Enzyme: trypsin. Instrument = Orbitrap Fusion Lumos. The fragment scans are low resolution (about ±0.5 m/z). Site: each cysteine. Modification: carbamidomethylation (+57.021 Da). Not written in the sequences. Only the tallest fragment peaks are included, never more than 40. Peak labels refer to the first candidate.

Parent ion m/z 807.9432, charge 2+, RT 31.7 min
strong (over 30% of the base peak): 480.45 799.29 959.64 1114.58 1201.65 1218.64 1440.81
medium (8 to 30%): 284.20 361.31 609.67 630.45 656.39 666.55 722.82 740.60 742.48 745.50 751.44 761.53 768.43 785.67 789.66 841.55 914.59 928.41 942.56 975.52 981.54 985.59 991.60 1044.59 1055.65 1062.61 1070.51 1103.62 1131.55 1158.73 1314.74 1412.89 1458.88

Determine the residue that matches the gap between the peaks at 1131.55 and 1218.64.
They sit 87.09 apart, and that matches serine (S) (residue mass 87.03).

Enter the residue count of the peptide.
15 residues long.

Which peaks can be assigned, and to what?
* 361.31 = y3
* 630.45 = y5
* 959.64 = y8
* 480.45 = y8(2+)
* 1131.55 = y10
* 1218.64 = y11
* 666.55 = y12(2+)
* 751.44 = y14(2+)
* 284.20 = b3
* 656.39 = b7
* 985.59 = b10
* 1440.81 = b14
* 841.55 = y7-17
* 942.56 = y8-17
* 1114.58 = y10-17
* 1201.65 = y11-17
* 1314.74 = y12-17
* 742.48 = y6-17 or y14-18(2+)
* 799.29 = prec-18(2+)

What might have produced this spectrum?
LGLLSGDTVEIRGER
Assignment confidence: near certain, 99%
Other candidates: none

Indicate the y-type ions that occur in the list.
y3, y5, y8, y10, y11, y12 and y14.

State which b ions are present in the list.
b3, b7, b10 and b14.